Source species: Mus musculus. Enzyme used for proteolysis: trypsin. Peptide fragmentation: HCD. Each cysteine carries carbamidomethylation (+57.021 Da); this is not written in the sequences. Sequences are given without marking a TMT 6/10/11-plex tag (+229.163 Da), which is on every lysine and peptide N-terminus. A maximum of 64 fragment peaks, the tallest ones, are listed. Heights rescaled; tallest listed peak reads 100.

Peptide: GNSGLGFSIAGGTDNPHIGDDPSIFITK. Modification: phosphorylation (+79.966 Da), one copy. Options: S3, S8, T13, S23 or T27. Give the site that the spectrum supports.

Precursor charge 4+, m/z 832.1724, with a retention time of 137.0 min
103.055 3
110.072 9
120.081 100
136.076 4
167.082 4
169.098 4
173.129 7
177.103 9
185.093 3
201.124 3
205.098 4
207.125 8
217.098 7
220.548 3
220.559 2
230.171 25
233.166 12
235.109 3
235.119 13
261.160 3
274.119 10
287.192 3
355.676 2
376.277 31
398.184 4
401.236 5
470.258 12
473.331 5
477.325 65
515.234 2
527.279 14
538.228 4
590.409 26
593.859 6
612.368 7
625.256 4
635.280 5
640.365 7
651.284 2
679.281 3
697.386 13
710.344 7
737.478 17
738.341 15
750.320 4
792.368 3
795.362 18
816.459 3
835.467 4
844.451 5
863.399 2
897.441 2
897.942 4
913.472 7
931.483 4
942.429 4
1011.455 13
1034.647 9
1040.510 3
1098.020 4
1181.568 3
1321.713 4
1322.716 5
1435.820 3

The peptide is GNS[Phospho]GLGFSIAGGTDNPHIGDDPSIFITK, with the modification on S3. Judged by b5+ at 738.341, b6+ at 795.362 and b7+ at 942.429, the fit is to S3 and not to S8. S3 accounts for b5+ at 738.341, b6+ at 795.362 and b7+ at 942.429, which T13 cannot do. The observation of b5+ at 738.341, b6+ at 795.362 and y7+ at 1034.647 is consistent with S3 and inconsistent with S23.

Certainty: 99%
Labelled peaks:
imm F: 120.081
y2+: 477.325
y1+: 376.277
y3+: 590.409
intact tag: 230.171
b6+: 795.362
y4+: 737.478
b5+: 738.341
b4-H3PO4+: 527.279
internal-PH: 235.119
b8-H2O+: 1011.455
b6-H3PO4+: 697.386
b3-H3PO4+: 470.258
internal-IF-CO: 233.166
imm H: 110.072
internal-GF-CO: 177.103
y7+: 1034.647
internal-PH-CO: 207.125
internal-FS-H2O: 217.098
b5-H3PO4+: 640.365
a5+: 710.344
internal-SI-CO: 173.129
internal-PHIGDD: 635.280
b2+: 401.236
y10+ isotope: 1322.716
b8-H3PO4+: 931.483
b7+: 942.429
b4+: 625.256
internal-GF: 205.098
internal-PS-H2O: 167.082
y10+: 1321.713
internal-PS: 185.093
internal-IF: 261.160
internal-SI: 201.124
b1+: 287.192
internal-FS: 235.109
b17-H3PO4++: 897.441